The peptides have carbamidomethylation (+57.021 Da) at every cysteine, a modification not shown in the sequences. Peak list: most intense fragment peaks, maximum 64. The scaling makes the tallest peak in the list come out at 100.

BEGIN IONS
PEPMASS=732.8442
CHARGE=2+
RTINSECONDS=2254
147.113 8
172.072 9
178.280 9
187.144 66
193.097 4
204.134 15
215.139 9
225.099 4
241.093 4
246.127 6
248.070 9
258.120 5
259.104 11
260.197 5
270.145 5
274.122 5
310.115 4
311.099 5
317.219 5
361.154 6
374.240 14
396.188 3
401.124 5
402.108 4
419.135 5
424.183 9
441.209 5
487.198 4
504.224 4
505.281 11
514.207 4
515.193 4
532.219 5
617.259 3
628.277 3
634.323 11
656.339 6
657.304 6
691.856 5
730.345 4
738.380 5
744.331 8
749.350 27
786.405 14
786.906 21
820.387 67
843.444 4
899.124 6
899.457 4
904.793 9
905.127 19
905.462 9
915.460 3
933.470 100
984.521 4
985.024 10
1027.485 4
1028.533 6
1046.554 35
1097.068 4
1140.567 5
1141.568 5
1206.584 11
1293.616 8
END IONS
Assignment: GNSCILADEMGLGK
Certainty: very strong, 99%
PTMs: only the fixed ones; Calculated mass: 1463.6749 Da; Explained intensity: 57%; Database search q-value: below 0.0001
Ion assignments: 933.47 [y9]; 820.39 [y8]; 1046.55 [y10]; 749.35 [y7]; 204.13 [y2]; 374.24 [y4]; 1206.58 [y11]; 259.10 [b3]; 505.28 [y5]; 634.32 [y6]; 248.07 [int(SC)]; 172.07 [b2]; 1293.62 [y12]; 147.11 [y1]; 361.15 [int(SCI)]; 246.13 [int(CI-CO)]; 401.12 [b4-H2O]; 532.22 [b5]; 317.22 [y3]; 419.14 [b4]; 274.12 [int(CI)]; 515.19 [b5-NH3]; 241.09 [b3-H2O]; 514.21 [b5-H2O]; 504.22 [a5]; 402.11 [b4-NH3]; 628.28 [b6-NH3]; 915.46 [y9-H2O]

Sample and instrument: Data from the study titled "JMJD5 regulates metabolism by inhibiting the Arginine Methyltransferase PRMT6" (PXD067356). Organisms in this study: Homo sapiens and Mus musculus. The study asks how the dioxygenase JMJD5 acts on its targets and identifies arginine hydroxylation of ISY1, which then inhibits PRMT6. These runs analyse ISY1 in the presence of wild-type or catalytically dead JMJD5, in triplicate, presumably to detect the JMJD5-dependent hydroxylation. Sample details: genotype: JMJD5 catalytically dead mutant. The digesting enzyme was trypsin. These are HCD spectra acquired on Orbitrap Fusion Lumos.